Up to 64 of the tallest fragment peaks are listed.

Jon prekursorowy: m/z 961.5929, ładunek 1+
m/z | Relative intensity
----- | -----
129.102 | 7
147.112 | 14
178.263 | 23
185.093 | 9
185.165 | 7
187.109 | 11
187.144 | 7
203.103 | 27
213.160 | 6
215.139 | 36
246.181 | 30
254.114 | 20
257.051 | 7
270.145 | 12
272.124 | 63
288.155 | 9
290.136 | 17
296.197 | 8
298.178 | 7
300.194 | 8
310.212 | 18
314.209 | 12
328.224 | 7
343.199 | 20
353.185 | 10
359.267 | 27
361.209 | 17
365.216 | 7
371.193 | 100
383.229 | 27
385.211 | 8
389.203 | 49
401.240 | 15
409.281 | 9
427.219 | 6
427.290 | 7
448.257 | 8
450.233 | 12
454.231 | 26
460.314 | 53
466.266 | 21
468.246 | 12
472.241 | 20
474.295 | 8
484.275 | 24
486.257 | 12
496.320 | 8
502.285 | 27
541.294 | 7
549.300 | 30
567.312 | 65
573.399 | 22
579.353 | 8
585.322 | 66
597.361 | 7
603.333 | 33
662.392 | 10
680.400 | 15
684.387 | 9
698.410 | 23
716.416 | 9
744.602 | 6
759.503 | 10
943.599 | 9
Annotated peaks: 129.102 -> y1-H2O, 147.112 -> y1, 185.165 -> VI-CO internal, 187.109 -> SV internal, 187.144 -> IT-CO internal, 203.103 -> b2, 213.160 -> VI internal, 215.139 -> IT internal, 246.181 -> y2, 270.145 -> TSV-H2O internal, 288.155 -> TSV internal, 290.136 -> b3, 296.197 -> VIT-H2O internal, 300.194 -> SVI internal, 310.212 -> ITI-H2O internal, 314.209 -> VIT internal, 328.224 -> ITI internal, 359.267 -> y3, 361.209 -> a4, 371.193 -> b4-H2O, 389.203 -> b4, 401.240 -> TSVI internal, 427.290 -> VITI internal, 460.314 -> y4, 474.295 -> a5, 484.275 -> b5-H2O, 502.285 -> b5, 573.399 -> y5, 585.322 -> b6-H2O, 603.333 -> b6, 698.410 -> b7-H2O, 716.416 -> b7, 759.503 -> y7, 943.599 -> precursor-H2O
Interpretation: TTSVITIVK
Est. probability: 99%
Not ruled out: none close
Bond coverage: 7 of 8 | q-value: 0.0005 | From protein: Transcription factor MafK (MAFK, O60675) | Position in protein: 133-141 | Precursor neutral mass: 960.586 Da

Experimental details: Species of origin: Homo sapiens. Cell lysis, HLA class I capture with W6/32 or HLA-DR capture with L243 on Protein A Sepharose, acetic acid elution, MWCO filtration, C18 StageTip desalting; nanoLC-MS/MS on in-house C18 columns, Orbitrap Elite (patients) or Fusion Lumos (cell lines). Sample conditions: clinical group: acute myeloid leukemia; extract: HLA-bound peptides (immunoprecipitation). Was there a digestion step? No, the peptides were measured without protease treatment. The technique used to fragment the peptides was HCD.